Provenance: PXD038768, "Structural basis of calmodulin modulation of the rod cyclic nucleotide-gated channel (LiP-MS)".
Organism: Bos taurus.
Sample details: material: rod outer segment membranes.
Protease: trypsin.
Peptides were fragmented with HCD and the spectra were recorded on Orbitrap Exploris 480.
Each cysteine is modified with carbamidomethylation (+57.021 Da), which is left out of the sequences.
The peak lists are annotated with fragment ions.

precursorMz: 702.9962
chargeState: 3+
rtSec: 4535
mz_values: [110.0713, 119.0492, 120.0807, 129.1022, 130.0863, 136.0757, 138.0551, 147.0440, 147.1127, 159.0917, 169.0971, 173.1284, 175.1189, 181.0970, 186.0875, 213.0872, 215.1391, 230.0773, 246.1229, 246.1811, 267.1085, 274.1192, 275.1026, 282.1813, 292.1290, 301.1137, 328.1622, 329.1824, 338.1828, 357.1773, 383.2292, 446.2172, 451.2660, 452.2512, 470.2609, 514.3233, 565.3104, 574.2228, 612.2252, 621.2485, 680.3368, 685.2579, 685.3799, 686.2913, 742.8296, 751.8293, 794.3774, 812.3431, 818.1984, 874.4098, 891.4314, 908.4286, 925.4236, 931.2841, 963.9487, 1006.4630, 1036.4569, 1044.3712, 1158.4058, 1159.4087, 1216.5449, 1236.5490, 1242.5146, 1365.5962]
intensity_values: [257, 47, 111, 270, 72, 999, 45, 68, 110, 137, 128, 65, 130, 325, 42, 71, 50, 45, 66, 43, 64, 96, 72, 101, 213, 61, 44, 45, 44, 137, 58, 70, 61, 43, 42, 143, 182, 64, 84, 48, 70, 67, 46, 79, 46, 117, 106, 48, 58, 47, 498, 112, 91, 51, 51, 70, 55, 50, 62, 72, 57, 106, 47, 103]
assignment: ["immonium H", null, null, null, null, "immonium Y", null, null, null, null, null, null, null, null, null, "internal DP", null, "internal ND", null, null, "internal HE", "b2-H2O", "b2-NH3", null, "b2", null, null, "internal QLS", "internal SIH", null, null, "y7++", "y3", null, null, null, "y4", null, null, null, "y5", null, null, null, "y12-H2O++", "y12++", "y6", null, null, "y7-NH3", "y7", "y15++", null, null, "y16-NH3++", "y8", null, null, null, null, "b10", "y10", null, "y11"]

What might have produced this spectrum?
YQLSIHETEDPNDNRYL (99%)

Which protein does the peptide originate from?
Sodium/potassium-transporting ATPase subunit alpha (ATP1A3, F1MR06), residues 492 to 508.

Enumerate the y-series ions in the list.
y3, y4, y5, y6, y7, y8, y10, y11, y12 and y15.

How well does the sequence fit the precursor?
The calculated m/z is 702.9957, so the error is +0.6 ppm.

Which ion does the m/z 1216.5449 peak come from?
The signal at m/z 1216.5449 is annotated b10: the first 10 residues (YQLSIHETED), charge 1+.